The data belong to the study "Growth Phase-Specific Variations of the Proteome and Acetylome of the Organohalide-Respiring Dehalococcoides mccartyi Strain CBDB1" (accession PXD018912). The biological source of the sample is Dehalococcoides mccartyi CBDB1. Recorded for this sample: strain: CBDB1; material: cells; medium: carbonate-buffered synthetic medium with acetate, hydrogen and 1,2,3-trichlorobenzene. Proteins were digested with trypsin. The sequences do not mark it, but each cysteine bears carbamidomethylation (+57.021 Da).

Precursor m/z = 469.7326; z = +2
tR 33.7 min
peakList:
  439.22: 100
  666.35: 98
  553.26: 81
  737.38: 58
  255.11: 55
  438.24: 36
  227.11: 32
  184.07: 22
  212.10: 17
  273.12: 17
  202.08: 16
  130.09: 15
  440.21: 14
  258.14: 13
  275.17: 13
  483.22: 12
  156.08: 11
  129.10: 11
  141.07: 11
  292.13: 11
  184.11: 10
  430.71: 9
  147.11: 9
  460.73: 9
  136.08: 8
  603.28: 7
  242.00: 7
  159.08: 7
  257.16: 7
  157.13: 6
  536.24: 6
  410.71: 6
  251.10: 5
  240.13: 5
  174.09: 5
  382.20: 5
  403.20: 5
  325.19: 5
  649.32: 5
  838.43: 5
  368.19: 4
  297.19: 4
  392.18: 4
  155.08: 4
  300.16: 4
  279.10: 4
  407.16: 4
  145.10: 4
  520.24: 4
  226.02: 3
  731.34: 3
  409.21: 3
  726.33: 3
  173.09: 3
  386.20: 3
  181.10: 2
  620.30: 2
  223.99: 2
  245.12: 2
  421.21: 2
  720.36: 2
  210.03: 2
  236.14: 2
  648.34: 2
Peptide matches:
1. (carb)-GTAIDYQK (fairly high)
PTMs: carbamylation on the N-terminus
Chemical formula: C40H63N11O15
Precursor mass error: +0.1 ppm
Matched intensity: 67%
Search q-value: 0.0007
Residues whose order the peaks leave open: none
Fragment ions: y1-H2O = 129.10, y1-NH3 = 130.09, immonium Y = 136.08, internal-TA-CO = 145.10, y1 = 147.11, internal-TA-H2O = 155.08, internal-TA = 173.09, a2 = 174.09, b2-H2O = 184.07, b2 = 202.08, a3 = 245.12, internal-DY-CO = 251.10, b3-H2O = 255.11, y2-H2O = 257.16, y2-NH3 = 258.14, b3 = 273.12, y2 = 275.17, internal-DY = 279.10, internal-YQ = 292.13, internal-AID = 300.16, b4-H2O = 368.19, b4 = 386.20, internal-IDY = 392.18, internal-DYQ = 407.16, y7-H2O 2+ = 410.71, y3-NH3 = 421.21, y3 = 438.24, p-H2O 2+ = 460.73, b5-H2O = 483.22, internal-IDYQ = 520.24, y4-NH3 = 536.24, y4 = 553.26, y5-H2O = 648.34, y5-NH3 = 649.32, y5 = 666.35, y6-NH3 = 720.36, y6 = 737.38, y7 = 838.43